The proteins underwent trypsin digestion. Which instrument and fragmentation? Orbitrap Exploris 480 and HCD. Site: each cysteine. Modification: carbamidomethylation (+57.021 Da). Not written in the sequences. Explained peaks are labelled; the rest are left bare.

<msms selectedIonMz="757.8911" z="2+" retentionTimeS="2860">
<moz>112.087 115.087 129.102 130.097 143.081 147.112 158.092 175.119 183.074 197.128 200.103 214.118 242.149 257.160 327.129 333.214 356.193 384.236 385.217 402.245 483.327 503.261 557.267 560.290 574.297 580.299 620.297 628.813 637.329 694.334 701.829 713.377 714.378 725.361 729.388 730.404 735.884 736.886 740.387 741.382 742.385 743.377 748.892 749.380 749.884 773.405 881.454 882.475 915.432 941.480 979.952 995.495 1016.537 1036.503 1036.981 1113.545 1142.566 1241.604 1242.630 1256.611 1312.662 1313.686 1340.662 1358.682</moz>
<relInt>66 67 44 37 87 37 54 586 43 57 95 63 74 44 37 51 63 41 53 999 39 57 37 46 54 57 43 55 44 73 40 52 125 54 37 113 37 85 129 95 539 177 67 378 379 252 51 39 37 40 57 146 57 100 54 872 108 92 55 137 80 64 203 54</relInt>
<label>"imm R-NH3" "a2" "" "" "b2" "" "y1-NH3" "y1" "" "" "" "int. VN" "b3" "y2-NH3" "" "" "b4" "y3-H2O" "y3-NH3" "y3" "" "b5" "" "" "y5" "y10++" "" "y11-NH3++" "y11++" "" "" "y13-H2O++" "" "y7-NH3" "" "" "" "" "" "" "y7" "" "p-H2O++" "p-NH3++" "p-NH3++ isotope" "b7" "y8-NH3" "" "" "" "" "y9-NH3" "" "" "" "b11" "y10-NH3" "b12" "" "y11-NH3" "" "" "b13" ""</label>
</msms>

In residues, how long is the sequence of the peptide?
A total of 14 residues.

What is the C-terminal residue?
R, arginine.

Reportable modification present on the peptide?
Negative.

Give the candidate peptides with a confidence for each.
AAVNFNRPAGDQVR (almost certain, 99%)

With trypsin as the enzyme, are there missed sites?
There are none.

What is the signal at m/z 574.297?
What appears at m/z 574.297 is y5, namely the last 5 residues (GDQVR), charge 1+.

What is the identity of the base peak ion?
m/z 402.245 = y3; the last 3 residues (QVR), charge 1+.

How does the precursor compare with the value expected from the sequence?
The m/z should be 757.8948 in theory, so the error is -4.8 ppm.